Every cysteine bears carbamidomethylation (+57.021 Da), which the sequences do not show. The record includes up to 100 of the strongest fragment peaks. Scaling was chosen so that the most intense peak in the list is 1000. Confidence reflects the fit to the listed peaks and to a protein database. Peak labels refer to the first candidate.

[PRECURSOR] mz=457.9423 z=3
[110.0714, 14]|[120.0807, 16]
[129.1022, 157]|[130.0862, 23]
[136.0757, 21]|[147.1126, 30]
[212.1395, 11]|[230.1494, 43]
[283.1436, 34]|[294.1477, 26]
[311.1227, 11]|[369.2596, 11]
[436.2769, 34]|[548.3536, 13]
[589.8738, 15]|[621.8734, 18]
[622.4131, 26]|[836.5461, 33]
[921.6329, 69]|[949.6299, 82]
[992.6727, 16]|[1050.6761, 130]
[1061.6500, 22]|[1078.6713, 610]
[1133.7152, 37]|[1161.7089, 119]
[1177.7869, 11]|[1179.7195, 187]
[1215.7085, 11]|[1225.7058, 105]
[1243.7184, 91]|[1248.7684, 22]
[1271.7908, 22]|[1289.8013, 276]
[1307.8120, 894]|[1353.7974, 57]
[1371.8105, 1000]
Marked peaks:
1371.8105 precursor
1078.6713 b9
129.1022 y1-H2O
1050.6761 a9
1161.7089 b10-CH4SO
1225.7058 b10
949.6299 b8
921.6329 a8
230.1494 y2-CH4SO
836.5461 b7
147.1126 y1
294.1477 y2
622.4131 b5
130.0862 y1-NH3
1061.6500 b9-NH3
120.0807 b2-NH3^2
1215.7085 y10
369.2596 b3
Candidate: RVIPRITIEM(ox)K - 99%
Monoisotopic mass: 1370.8068 Da
Precursor error: -1.3 ppm
Bond coverage: 7 of 10
Protein match: DNA topoisomerase 2-alpha (TOP2A, P11388)
Observed mass: 1370.805 Da
Order not shown by the fragments: V2-I3, P4-R5, I6-T7

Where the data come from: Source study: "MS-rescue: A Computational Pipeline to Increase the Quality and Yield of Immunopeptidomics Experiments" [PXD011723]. Sample organism: Homo sapiens. Conditions of this sample: strain: Jurkat; material: cells; health: T-cell acute lymphoblastic leukemia; treatment: lysis with Triton X-100; dose: 0.113% (w/v); detergent concentration: high relative to critical micelle concentration; extract: HLA class I immunoprecipitation (W6/32); fraction: pooled odd fractions. The spectra come from peptides that were not subjected to protease digestion. The measurements were made on Orbitrap Fusion Lumos.